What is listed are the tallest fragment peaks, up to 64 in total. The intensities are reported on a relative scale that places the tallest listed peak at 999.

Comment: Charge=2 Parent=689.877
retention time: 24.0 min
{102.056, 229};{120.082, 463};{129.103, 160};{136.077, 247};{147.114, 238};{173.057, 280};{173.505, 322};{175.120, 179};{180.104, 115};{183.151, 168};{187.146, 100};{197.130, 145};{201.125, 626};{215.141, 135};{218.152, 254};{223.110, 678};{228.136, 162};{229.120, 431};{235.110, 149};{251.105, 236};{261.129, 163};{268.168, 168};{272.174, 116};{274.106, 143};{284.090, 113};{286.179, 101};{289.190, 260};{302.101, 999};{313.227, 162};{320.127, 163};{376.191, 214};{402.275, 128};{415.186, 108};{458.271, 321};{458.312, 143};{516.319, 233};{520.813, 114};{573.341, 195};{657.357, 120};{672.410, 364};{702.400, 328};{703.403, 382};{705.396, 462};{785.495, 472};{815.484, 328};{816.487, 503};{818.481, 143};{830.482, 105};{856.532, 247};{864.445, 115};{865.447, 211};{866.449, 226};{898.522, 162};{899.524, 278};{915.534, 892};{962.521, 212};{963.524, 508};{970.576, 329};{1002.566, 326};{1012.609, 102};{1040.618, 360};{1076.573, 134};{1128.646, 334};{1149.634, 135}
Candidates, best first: {"SYSANALVDLVAR": "firm"}
PTMs: none | Theoretical neutral mass: 1377.7252 Da | Share of listed intensity explained: 21% | Neutral mass: 1377.739 Da | Residues the ladder does not order: S1-Y2, S3-A4, L10-A12
Annotation:
136.08  imm. Y
175.12  y1
223.11  a2
251.11  b2
320.13  b3-H2O
458.31  y4
573.34  y5
672.41  y6
785.50  y7
856.53  y8
970.58  y9
1128.65  y11

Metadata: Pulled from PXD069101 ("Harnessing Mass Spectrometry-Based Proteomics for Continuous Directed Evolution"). The specimen is from Saccharomyces cerevisiae. Experimental condition: method: nano C18 LC, Orbitrap Fusion DDA, label-free. The protein sample was treated with trypsin for digestion. Fragmentation mode: HCD.